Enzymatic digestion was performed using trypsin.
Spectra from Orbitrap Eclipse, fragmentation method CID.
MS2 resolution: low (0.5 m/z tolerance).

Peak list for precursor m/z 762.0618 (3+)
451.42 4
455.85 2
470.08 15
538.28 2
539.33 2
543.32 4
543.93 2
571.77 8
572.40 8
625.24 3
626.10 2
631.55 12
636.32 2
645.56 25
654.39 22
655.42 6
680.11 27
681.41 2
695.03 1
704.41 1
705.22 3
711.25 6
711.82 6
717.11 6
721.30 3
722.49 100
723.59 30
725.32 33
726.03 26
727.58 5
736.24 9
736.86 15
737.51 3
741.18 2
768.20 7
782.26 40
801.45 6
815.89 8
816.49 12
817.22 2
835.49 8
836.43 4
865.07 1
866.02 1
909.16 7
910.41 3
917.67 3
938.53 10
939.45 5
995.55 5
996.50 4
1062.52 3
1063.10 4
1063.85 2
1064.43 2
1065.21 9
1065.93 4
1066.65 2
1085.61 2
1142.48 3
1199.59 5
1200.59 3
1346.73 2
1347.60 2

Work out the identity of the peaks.
451.42: y1 | 722.49: y4 | 835.49: y5 | 995.55: y6 | 1199.59: y8 | 1346.73: y9 | 815.89: y11^2+ | 539.33: b2 | 654.39: b3 | 801.45: b4 | 938.53: b5 | 470.08: b5^2+ | 1085.61: b6 | 543.32: b6^2+ | 645.56: b8^2+ | 725.32: b9^2+ | 782.26: b10^2+ | 917.67: b13^2+ | 655.42: b3 isotope | 723.59: y4 isotope | 836.43: y5 isotope | 939.45: b5 isotope | 996.50: y6 isotope | 1200.59: y8 isotope

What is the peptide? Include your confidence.
(tmtpro)-SFDFHFGFC(cam)IPSSK(tmtpro)
Conf.: 0.99

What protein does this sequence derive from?
Protein unc-119 homolog A (Unc119, Q9Z2R6), residues 174 to 187.

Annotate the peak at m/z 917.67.
At m/z 917.67 the ion is b13^2+, which denotes the first 13 residues (SFDFHFGFCIPSS), charge 2+.